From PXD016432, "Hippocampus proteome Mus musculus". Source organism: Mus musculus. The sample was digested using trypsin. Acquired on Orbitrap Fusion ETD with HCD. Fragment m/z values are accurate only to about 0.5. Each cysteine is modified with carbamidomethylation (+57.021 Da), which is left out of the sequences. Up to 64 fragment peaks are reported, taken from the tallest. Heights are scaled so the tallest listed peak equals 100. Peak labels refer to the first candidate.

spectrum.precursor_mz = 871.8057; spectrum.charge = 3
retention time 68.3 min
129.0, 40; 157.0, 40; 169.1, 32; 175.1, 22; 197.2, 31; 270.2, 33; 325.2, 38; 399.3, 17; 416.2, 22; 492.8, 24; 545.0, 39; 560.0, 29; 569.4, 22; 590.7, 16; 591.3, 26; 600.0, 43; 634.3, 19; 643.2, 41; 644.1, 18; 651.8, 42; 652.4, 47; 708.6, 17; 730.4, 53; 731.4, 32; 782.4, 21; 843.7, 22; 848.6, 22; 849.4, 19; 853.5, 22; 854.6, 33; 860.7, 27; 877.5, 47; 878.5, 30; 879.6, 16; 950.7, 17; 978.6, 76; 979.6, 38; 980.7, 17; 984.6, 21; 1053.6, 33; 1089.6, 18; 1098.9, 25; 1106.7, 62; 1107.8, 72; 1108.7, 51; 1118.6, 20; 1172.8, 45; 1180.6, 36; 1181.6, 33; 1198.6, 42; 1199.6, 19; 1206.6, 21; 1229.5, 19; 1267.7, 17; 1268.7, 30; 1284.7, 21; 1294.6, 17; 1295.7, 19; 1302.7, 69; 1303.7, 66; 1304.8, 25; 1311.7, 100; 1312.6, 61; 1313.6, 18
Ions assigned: 175.1 is y1+ +R, 416.2 is y3+ +QI, 730.4 is y6+ +SNL, 877.5 is y7+ +F, 978.6 is y8+ +T, 1106.7 is y9+ +Q, 1302.7 is y11+ +PV, 651.8 is y11++, 708.6 is y12++ +I, 950.7 is y16++, 634.3 is y16+++, 1172.8 is y20++, 782.4 is y20+++, 1229.5 is y21++ +L, 270.2 is b2+ +[+43.0058]-LL, 399.3 is b3+ +E, 984.6 is b8+, 492.8 is b8++, 1198.6 is b10+ +IT, 600.0 is b10++, 1311.7 is b11+ +I, 1089.6 is y9-NH3+, 1284.7 is y11-H2O+, 1180.6 is b10-H2O+, 1294.6 is b11-NH3+, 129.0 is a1+, 731.4 is y6+ 13C, 878.5 is y7+ 13C, 979.6 is y8+ 13C, 1181.6 is b10-H2O+ 13C, 1199.6 is b10+ 13C, 1303.7 is y11+ 13C, 1312.6 is b11+ 13C
Match: [+43.0058]-LLEGEENRITIPVQTFSNLQIR (good, 85%)
Calculated monoisotopic mass: 2612.3922 Da
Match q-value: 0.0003
Protein: Glial fibrillary acidic protein (Gfap, P03995)
Position in protein: 366-387